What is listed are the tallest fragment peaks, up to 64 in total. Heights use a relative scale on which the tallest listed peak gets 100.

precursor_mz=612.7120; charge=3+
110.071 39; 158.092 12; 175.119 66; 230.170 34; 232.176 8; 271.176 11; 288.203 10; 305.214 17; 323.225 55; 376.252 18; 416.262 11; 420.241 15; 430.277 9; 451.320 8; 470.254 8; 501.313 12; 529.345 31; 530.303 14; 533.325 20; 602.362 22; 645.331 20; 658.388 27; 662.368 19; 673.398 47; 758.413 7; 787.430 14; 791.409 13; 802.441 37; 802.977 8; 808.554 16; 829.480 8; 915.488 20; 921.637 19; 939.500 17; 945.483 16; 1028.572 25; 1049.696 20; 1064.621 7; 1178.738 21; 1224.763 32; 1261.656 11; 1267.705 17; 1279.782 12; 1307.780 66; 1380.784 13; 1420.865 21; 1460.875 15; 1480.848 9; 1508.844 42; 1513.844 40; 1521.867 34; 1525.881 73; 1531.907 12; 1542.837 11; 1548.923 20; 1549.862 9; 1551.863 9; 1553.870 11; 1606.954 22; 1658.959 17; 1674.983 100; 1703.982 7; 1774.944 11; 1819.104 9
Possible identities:
* [TMTpro]-AK[TMTpro]LQEEIQLR - confident, 99%
Chemical formula: C69[13C]14H144N18[15N]4O23; Precursor mass error: +0.9 ppm; Bonds covered: 9 of 9; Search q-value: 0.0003; Species: Mus musculus; Precursor neutral mass: 1835.114 Da; Stretches of unproven order: none
Peak annotations:
175.119  y1
1307.780  b6
529.345  y4
658.388  y5
1028.572  y8
1178.738  b5
1420.865  b7
1548.923  b8
915.488  y7
1049.696  b4
921.637  b3
376.252  b1
305.214  tag ion
808.554  b2
1460.875  y9
787.430  y6
1531.907  b8-17
158.092  y1-17
1279.782  a6
271.176  y2-17
416.262  y3
288.203  y2

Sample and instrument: Species: Mus musculus. Conditions of this sample: strain: C57BL/6J; genotype: wild type; mixed in run: ages 6, 15, 24 and 30 months. Peptides were produced with trypsin as the protease. These spectra were measured on Orbitrap Fusion Lumos.